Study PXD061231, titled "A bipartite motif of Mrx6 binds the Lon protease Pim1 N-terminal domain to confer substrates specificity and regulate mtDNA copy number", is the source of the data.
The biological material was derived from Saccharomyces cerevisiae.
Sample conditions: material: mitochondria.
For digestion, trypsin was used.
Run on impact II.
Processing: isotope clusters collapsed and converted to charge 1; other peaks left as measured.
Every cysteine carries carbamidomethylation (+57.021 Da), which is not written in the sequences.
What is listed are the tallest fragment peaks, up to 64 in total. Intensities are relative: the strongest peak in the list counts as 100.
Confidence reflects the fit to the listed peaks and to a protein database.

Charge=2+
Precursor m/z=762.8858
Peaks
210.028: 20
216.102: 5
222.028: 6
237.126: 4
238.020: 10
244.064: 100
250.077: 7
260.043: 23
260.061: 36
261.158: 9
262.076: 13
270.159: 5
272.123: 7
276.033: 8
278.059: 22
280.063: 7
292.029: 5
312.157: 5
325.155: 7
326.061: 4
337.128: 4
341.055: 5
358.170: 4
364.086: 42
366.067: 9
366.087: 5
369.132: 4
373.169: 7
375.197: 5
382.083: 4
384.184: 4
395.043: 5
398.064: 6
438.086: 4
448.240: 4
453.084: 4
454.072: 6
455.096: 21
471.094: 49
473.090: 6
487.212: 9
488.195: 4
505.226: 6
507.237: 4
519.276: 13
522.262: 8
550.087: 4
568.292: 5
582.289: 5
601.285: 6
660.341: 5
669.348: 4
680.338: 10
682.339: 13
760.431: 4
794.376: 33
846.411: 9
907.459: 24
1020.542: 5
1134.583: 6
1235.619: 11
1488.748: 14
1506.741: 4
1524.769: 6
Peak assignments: y(2) at 261.158, b(3)-H2O at 272.123, y(3)-NH3 at 358.170, b(4)-H2O at 373.169, y(3) at 375.197, b(5)-H2O at 487.212, b(5)-NH3 at 488.195, b(5) at 505.226, y(4) at 522.262, b(6)-NH3 at 601.285, y(12)-NH3^2 at 660.341, y(6) at 680.338, y(7) at 794.376, y(8) at 907.459, y(9) at 1020.542, y(10) at 1134.583, y(11) at 1235.619, p at 1524.769
Proposed peptide: TSTTNLLNGTFNNK, firm
PTMs: none | Formula: C64H105N19O24 | Theoretical neutral mass: 1523.7580 Da | Matched intensity: 23% | Bond coverage: 9 of 13 | Protein match: Small ribosomal subunit protein uS3m (VAR1, P02381) | Location: 342-355 | Measured neutral mass: 1523.757 Da | Order not shown by the fragments: T1-T3, G9-T10, N13-K14